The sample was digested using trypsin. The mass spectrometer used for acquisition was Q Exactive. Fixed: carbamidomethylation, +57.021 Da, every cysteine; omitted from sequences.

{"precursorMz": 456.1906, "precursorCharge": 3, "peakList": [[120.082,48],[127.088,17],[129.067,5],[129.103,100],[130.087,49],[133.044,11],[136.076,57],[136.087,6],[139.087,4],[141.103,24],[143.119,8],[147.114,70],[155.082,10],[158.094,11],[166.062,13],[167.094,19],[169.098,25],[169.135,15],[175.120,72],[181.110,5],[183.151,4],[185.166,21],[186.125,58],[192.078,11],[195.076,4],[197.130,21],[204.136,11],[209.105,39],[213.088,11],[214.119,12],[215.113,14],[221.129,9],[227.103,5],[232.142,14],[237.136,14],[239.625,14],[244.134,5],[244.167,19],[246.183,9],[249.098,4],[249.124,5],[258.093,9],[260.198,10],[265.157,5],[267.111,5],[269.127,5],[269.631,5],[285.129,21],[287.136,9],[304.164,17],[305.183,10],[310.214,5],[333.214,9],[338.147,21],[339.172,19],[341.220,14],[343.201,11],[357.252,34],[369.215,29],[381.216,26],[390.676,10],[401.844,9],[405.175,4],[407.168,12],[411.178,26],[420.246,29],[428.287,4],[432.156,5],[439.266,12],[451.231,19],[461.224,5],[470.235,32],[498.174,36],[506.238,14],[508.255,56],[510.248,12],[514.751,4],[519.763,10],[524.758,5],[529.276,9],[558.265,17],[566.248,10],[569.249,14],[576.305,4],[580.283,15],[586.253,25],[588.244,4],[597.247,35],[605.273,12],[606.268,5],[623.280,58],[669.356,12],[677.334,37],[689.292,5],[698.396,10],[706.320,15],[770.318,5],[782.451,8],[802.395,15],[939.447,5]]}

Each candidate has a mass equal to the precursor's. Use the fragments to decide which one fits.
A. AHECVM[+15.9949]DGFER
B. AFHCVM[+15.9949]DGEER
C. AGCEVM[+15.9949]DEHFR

A, i.e. AHECVM[+15.9949]DGFER.

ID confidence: very high, 99%
Fragment ions:
175.12  y1
623.28  y5
508.26  y4
120.08  imm. F
209.11  b2
498.17  b4
597.25  b5
338.15  b3
451.23  y3
304.16  y2
706.32  y6-CH4SO
569.25  a5
605.27  y5-H2O
158.09  y1-NH3
133.04  imm. C(cam)
287.14  y2-NH3
770.32  y6
181.11  a2